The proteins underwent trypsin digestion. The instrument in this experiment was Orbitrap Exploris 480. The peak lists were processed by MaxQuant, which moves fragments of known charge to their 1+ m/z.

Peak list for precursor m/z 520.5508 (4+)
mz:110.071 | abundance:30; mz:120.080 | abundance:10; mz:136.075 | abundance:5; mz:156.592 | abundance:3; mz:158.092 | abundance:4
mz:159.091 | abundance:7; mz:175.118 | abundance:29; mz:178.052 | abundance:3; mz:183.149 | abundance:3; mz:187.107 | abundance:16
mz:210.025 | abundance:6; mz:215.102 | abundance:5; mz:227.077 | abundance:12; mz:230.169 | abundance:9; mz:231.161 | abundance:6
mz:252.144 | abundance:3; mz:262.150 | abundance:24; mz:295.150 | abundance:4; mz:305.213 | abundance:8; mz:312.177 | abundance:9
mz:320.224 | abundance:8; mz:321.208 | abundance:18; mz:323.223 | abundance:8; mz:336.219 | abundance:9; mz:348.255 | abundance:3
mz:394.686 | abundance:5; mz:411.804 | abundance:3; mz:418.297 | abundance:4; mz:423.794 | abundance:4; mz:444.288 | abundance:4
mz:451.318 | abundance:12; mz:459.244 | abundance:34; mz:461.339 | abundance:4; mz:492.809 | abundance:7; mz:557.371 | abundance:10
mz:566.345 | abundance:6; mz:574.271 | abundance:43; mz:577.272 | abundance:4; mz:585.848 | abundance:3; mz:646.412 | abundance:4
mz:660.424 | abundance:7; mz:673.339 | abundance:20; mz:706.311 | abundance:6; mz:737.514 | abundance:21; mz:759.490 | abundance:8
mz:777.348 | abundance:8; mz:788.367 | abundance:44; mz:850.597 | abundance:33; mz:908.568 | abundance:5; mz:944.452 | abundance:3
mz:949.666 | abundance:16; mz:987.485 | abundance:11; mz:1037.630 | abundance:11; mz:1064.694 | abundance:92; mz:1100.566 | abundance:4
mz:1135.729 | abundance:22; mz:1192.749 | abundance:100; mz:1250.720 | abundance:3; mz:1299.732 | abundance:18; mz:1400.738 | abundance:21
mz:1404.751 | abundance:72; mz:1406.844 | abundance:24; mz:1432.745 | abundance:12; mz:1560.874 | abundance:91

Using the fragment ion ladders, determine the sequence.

A neutral mass of 2078.174 Da follows from the precursor at m/z 520.5508 with charge 4+.

Series: y; read from: C-terminus; start: water plus a proton (19.018):
y1 175.118: +156.100 = R
y2 312.177: +137.059 = H
y3 459.244: +147.067 = F
y4 574.271: +115.027 = D
y5 673.339: +99.068 = V
y6 788.367: +115.028 = D
y? 944.452: +156.085 = tentatively R, or G + V, order unknown
Interval from the last y ion to the full peptide (MH+): 1134.73 = an unresolved gap

We read the b series from the N-terminus, starting from a proton (1.007):
b1 737.514: +736.507 = K(+304.21) with the terminal +304.21
b2 850.597: +113.083 = L/I
b3 949.666: +99.069 = V
b4 1064.694: +115.028 = D
b5 1135.729: +71.035 = A
b6 1192.749: +57.020 = G
b8 1406.844: +214.095 = tentatively D + V, order unknown

The complement of y 788.367 lies 99.07 from b 1192.749: V

The sequence assigned to this spectrum is (+304.21)-K(+304.21)LVDAGVDVDFHR, and its computed mass is 2078.177 Da. The ladders do not distinguish L from I.

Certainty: secure, 99%
Peak assignments: b6 (1192.749); b4 (1064.694); y6 (788.367); y4 (574.271); y3 (459.244); b2 (850.597); imm H (110.071); y1 (175.118); b8 (1406.844); b5 (1135.729); b1 (737.514); y5 (673.339); VD-28 internal (187.107); b3 (949.666); imm F (120.080); y2 (312.177); cleaved tag (305.213); y6(2+) (394.686); VD internal (215.102); y1-17 (158.092); b7(2+) (646.412); y2-17 (295.150); y8 (944.452); y2(2+) (156.592)